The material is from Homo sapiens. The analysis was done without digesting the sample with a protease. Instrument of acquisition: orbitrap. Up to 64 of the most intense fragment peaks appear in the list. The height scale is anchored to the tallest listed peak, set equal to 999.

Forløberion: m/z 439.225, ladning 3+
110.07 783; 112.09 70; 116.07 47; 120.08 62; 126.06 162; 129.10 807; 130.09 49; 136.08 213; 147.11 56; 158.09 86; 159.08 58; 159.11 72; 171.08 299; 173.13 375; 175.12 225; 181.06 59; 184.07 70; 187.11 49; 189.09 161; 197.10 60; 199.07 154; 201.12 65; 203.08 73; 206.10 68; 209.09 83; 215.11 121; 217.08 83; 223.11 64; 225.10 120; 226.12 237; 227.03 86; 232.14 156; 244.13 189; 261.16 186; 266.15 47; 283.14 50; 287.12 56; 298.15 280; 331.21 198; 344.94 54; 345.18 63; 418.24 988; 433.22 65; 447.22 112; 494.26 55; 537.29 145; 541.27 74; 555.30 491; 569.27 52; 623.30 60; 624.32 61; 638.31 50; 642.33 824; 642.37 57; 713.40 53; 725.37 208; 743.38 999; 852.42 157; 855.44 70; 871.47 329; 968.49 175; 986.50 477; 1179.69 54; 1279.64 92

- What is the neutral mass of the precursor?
  1314.653 Da [(m/z − 1.00728) × 3].

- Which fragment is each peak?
  175.12: y1, 232.14: y2, 331.21: y3, 418.24: y4, 555.30: y5, 642.33: y6, 743.38: y7, 871.47: y8, 986.50: y9, 217.08: b2, 158.09: y1-NH3, 215.11: y2-NH3, 537.29: y5-H2O, 624.32: y6-H2O, 725.37: y7-H2O, 968.49: y9-H2O, 199.07: b2-H2O, 189.09: a2, 433.22: precursor-H2O 3+, 159.11: internal-SV-CO, 173.13: internal-SL-CO, 187.11: internal-SV, 197.10: internal-SH-CO, 201.12: internal-SL, 225.10: internal-SH, 244.13: internal-DK, 345.18: internal-DKT, 110.07: imm(H), 112.09: imm(R-NH3)

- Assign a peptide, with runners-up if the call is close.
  {"ESLDKTSHSVGR": "99%"}

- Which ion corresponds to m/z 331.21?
  m/z 331.21 = y3; the last 3 residues (VGR), charge 1+.